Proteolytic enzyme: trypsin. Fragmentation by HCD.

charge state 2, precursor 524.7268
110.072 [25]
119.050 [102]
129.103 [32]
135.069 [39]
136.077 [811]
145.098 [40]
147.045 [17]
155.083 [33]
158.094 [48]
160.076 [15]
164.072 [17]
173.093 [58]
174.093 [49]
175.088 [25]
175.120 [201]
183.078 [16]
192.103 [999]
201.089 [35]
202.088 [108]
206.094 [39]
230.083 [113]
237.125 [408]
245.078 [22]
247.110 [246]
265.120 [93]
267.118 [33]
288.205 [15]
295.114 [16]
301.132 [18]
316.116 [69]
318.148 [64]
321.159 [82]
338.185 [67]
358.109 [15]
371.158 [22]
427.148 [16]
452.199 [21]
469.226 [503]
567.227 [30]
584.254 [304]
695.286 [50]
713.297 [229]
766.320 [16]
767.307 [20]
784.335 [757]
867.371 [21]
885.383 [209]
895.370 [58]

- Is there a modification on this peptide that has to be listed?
  None to report.

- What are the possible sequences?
  1. YTAEDMYR - 99%

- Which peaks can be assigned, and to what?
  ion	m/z
imm. Y	136.077
int TA-28	145.098
int TA-18	155.083
y1-17	158.094
int TA	173.093
y1	175.120
int AE-18	183.078
int AE	201.089
a2	237.125
int ED	245.078
b2-18	247.110
b2	265.120
int MY-28	267.118
int MY	295.114
int AED	316.116
b3-18	318.148
y2-17	321.159
y2	338.185
y3-17	452.199
y3	469.226
y4-17	567.227
y4	584.254
y5-18	695.286
y5	713.297
y6-18	766.320
y6-17	767.307
y6	784.335
y7-18	867.371
y7	885.383